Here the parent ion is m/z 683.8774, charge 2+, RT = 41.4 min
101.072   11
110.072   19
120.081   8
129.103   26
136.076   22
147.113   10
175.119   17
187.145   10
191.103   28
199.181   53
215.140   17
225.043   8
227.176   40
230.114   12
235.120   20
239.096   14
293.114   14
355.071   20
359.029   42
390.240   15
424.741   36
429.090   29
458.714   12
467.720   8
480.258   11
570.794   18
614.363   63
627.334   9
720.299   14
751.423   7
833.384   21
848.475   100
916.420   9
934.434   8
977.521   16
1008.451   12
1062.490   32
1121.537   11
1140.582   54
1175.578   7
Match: IIYEPHPQLTR - 0.99
Protein match: Autophagy-related protein 2 homolog B (ATG2B, Q96BY7)
Taxon: Homo sapiens
Order not fixed by the main ion series: P7-T10
Marked peaks: 101.072 Imm-Q | 110.072 Imm-H | 136.076 Imm-Y | 175.119 y1 | 187.145 internal LT-CO | 199.181 a2 | 215.140 internal LT | 227.176 b2 | 235.120 internal PH | 293.114 internal YE | 390.240 b3 | 424.741 y7 2+ | 480.258 y8-H2O 2+ | 570.794 y9 2+ | 614.363 y5 | 627.334 y10 2+ | 751.423 y6 | 848.475 y7 | 977.521 y8 | 1140.582 y9

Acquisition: The sample originates from Homo sapiens. The digest was prepared with trypsin. Ion dissociation was performed by HCD.